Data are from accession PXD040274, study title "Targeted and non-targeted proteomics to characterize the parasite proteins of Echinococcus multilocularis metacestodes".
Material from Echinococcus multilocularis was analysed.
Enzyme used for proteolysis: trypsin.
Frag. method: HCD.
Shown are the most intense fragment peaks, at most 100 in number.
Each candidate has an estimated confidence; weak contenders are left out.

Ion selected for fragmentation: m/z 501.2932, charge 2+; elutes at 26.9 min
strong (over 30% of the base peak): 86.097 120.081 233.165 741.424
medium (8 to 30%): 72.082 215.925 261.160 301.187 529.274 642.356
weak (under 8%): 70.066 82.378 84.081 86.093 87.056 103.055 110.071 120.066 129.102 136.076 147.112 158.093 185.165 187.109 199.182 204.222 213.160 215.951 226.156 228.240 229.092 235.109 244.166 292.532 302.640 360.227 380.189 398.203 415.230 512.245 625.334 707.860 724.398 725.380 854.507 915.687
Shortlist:
#1 FLVLNNGPK, high
Monoisotopic mass: 1000.5706 Da; Explained intensity: 90%; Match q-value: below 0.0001; Neutral mass: 1000.572 Da; Order not fixed by the main ion series: none
Identified fragments: 70.07 is P immonium; 72.08 is V immonium; 84.08 is K-NH3 immonium; 86.10 is L/I immonium; 87.06 is N immonium; 120.08 is F immonium; 129.10 is y1-H2O; 147.11 is y1; 185.17 is internal LV-CO; 213.16 is internal LV; 226.16 is y2-H2O; 229.09 is internal NN; 233.17 is a2; 244.17 is y2; 261.16 is b2; 301.19 is y3; 360.23 is b3; 398.20 is y4-NH3; 415.23 is y4; 512.25 is y5-NH3; 529.27 is y5; 625.33 is y6-NH3; 642.36 is y6; 724.40 is y7-NH3; 741.42 is y7; 854.51 is y8